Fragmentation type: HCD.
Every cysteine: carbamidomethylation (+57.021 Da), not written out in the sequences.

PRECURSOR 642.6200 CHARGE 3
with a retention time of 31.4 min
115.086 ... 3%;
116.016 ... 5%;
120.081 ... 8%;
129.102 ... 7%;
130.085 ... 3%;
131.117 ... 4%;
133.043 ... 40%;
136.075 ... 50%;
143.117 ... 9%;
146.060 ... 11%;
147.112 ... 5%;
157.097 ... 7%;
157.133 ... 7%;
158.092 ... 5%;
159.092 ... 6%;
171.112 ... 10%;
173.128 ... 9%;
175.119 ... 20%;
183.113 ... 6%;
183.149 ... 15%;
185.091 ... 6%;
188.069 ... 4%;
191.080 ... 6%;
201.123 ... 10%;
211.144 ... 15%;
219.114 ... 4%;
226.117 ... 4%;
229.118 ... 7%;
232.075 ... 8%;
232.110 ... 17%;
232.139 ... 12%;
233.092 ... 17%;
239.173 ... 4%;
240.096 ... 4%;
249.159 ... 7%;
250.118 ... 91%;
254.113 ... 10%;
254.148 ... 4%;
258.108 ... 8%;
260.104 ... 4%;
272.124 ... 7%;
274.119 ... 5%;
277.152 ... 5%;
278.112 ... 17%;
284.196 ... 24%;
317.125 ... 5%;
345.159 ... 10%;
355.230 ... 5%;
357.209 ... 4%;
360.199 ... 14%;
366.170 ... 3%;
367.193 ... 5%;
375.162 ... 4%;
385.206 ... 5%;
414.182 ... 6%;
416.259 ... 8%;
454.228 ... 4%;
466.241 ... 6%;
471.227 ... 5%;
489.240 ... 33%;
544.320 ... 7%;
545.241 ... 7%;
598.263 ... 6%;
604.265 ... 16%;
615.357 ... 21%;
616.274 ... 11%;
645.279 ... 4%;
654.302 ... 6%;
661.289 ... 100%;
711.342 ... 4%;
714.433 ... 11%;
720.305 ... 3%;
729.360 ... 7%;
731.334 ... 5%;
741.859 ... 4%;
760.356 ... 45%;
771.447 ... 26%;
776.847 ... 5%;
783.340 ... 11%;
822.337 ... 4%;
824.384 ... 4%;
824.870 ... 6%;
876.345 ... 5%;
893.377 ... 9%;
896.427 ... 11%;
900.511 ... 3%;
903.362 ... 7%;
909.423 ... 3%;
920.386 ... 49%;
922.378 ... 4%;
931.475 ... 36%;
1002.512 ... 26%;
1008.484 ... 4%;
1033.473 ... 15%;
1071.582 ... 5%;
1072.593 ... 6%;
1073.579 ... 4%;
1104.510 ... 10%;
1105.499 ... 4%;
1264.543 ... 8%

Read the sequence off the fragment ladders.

Precursor m/z 642.6200, charge 3+, neutral mass 1924.838 Da.

y series, C-terminal end first, starting from the mass of water plus a proton (19.018):
y1 175.119: +156.101 = R
y2 232.139: +57.020 = G
y3 360.199: +128.060 = Q
y4 489.240: +129.041 = E
y5 604.265: +115.025 = D
y6 661.289: +57.024 = G
y7 760.356: +99.067 = V
y8 920.386: +160.030 = C(+57.02)
y9 1033.473: +113.087 = L/I
y10 1104.510: +71.037 = A
y11 1264.543: +160.033 = C(+57.02)
Gap between the last y ion and the whole peptide (MH+): 661.30 = a gap that this step does not resolve

Take a proton (1.007) as the start and read the b series from the N-terminus:
b2 278.112: +277.105 = a mass that would fit N + Y
b3 375.162: +97.050 = P
b? 822.337: +447.175 = a gap that this step does not resolve
b? 893.377: +71.040 = A

The complement of y 1264.543 lies 287.15 from b 375.162: a mass that would fit M + R

Sequence with mass gaps: {277.105}P{287.15}CALCVGDEQGR. Read L as L or I.

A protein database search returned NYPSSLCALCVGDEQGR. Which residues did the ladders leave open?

277.105: NY, 277.106 by calculation
287.15: SSL, 287.148 by calculation
Peptide mass: 1924.841 Da (calculated).

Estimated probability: 0.99
Ion assignments: 661.29 = y6, 250.12 = a2, 136.08 = imm Y, 920.39 = y8, 760.36 = y7, 133.04 = imm C(cam), 489.24 = y4, 175.12 = y1, 278.11 = b2, 604.27 = y5, 1033.47 = y9, 360.20 = y3, 232.14 = y2, 616.27 = int(PSSLCA), 1104.51 = y10, 345.16 = int(LCA), 201.12 = int(SL), 254.11 = int(PSS-H2O), 173.13 = int(SL-CO), 893.38 = b8, 1264.54 = y11, 232.08 = int(CA), 258.11 = int(EQ), 129.10 = int(VG-CO), 272.12 = int(PSS), 157.10 = int(VG), 903.36 = y8-NH3, 545.24 = int(PSSLC), 185.09 = int(PS), 183.11 = int(SL-H2O), 824.87 = y15^2, 876.35 = b8-NH3, 471.23 = y4-H2O, 385.21 = int(PSSL), 317.13 = int(CVG), 158.09 = y1-NH3, 274.12 = int(LC), 260.10 = b2-H2O, 240.10 = int(EQ-H2O), 645.28 = b6-NH3, 375.16 = b3, 822.34 = b7
Likely co-fragmented peptide: GLLACGVAQGALR (2+), giving 171.11 = b2, 284.20 = b3, 355.23 = b4, 416.26 = y4, 544.32 = y5, 615.36 = y6, 771.45 = y8, 931.48 = y9, 1002.51 = y10